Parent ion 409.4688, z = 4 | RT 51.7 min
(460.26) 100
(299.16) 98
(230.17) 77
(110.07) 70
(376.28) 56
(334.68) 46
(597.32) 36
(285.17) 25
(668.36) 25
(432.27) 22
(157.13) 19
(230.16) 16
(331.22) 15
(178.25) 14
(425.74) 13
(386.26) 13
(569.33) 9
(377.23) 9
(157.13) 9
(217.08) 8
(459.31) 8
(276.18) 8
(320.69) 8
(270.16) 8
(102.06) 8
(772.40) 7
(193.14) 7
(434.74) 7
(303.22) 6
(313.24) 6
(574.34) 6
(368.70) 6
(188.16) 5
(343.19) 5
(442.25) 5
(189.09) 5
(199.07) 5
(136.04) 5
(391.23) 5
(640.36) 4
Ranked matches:
#1 [TMT6plex]-TEHAISEDM[Oxidation]K[TMT6plex]	near certain, 99%
PTMs: a TMT 6/10/11-plex tag on the N-terminus, oxidation on M9 and a TMT 6/10/11-plex tag on K10
Chemical formula: C63[13C]8H117N15[15N]2O24S
Source protein: CTP synthase (pyrG, Q24MK9)
Protein positions: 213-222
Taxon: Desulfitobacterium hafniense
Order not shown by the fragments: E7-M9
Matched peaks:
376.28,y1
331.22,b1
460.26,b2
597.32,b3
299.16,b3++
668.36,b4
334.68,b4++
391.23,b5++
434.74,b6++
459.31,y2-CH4SO
574.34,y3-CH4SO
442.25,b2-H2O
425.74,b6-H2O++
303.22,a1
432.27,a2
569.33,a3
640.36,a4
189.09,int SE-CO
199.07,int SE-H2O
217.08,int SE
102.06,immonium E
110.07,immonium H
230.17,whole tag

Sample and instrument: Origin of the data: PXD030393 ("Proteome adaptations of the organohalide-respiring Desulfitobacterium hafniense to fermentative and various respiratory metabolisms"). The sample is from Desulfitobacterium hafniense DCB-2. The protease used was trypsin. Spectra were recorded on Orbitrap Fusion Lumos using HCD fragmentation.